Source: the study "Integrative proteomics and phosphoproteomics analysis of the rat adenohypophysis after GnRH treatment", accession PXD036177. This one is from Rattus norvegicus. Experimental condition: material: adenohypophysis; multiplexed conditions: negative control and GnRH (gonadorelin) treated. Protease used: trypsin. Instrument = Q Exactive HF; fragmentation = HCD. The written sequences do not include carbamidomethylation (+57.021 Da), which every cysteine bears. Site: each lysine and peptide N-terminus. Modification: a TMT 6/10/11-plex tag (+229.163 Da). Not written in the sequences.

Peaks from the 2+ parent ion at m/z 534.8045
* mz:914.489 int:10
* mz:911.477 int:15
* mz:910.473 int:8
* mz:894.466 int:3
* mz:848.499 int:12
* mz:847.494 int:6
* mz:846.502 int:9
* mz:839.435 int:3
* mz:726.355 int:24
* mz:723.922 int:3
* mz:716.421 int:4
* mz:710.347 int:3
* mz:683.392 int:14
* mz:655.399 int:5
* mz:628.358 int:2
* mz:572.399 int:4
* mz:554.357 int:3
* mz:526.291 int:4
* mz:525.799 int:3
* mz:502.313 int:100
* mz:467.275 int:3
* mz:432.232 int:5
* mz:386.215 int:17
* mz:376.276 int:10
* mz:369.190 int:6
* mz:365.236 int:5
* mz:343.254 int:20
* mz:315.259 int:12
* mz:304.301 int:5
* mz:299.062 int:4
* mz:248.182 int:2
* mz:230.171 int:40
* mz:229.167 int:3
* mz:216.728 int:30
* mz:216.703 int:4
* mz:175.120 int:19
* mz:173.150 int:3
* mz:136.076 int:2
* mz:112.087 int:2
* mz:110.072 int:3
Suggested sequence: LPNEPNR (likely, 80%)
Neutral mass: 1067.594 Da
Interpreted peaks:
- imm. R-NH3, 112.087
- y1, 175.120
- cleaved tag, 230.171
- a1, 315.259
- b1, 343.254
- y3-NH3, 369.190
- y3, 386.215
- precursor-H2O++, 525.799
- precursor-NH3++, 526.291
- b3, 554.357
- a4, 655.399
- b4, 683.392
- y6, 726.355